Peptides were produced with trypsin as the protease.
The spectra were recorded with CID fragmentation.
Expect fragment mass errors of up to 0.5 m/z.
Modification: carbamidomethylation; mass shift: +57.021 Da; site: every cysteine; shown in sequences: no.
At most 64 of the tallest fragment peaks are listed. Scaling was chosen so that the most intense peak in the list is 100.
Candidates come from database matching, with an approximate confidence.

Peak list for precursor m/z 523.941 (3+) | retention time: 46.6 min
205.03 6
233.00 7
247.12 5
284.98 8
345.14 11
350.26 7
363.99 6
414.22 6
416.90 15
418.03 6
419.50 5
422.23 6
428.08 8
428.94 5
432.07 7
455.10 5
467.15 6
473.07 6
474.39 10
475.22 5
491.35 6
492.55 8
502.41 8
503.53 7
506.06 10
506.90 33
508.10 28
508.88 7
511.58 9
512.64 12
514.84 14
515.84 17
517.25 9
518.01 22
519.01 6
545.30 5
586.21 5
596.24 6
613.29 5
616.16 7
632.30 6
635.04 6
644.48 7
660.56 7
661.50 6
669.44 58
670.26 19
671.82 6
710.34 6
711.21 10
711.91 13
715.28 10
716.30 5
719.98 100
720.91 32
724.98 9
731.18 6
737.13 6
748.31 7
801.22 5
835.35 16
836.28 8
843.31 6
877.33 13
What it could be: {"MTFHPLQELQPTK": 0.99}
Backbone bonds with an ion: 7 of 12
Stretches of unproven order: F3-H4, P5-L6, L9-Q10, P11-K13
Assignments: 205.03 a2 | 233.00 b2 | 345.14 y3 | 422.23 y7(2+) | 492.55 b8(2+) | 517.25 b4 | 518.01 parent-H2O(3+) | 613.29 b10(2+) | 669.44 y11(2+) | 715.28 y6 | 716.30 y6 13C | 719.98 y12(2+) | 843.31 y7